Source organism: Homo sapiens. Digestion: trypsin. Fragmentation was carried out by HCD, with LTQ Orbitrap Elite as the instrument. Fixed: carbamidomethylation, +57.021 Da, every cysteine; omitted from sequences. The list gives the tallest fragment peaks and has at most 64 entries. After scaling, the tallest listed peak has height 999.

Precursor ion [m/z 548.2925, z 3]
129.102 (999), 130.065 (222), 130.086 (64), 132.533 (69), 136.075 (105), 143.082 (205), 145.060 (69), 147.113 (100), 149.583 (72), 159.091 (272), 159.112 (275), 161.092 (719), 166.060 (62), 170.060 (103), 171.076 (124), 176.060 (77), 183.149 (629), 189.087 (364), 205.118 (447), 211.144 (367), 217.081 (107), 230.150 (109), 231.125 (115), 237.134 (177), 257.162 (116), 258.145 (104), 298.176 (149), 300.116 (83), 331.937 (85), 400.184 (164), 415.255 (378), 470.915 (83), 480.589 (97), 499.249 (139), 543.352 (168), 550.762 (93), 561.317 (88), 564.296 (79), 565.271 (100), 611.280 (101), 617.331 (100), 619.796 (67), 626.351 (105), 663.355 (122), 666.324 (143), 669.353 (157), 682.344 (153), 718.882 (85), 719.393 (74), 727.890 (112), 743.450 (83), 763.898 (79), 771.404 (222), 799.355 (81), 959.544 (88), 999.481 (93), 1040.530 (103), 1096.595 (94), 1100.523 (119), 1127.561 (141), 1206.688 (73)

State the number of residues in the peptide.
The peptide has 15 residues.

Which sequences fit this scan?
1. TSETKHDTSLKPISV	0.99

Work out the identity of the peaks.
a_2: 161.092
y_2: 205.118
y_4: 415.255
b_2: 189.087
y_14++: 771.404
y_5: 543.352
b_7++: 400.184
internal PIS: 298.176
b_6-H2O: 666.324
b_2-H2O: 171.076
b_10: 1100.523
y_13++: 727.890
y_10: 1096.595
b_10++: 550.762
y_9: 959.544
y_13-H2O++: 718.882
b_3-H2O: 300.116
b_7: 799.355
y_13-NH3++: 719.393
y_11-H2O: 1206.688

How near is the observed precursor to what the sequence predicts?
m/z calculated: 548.2931. Resulting error: -1.0 ppm.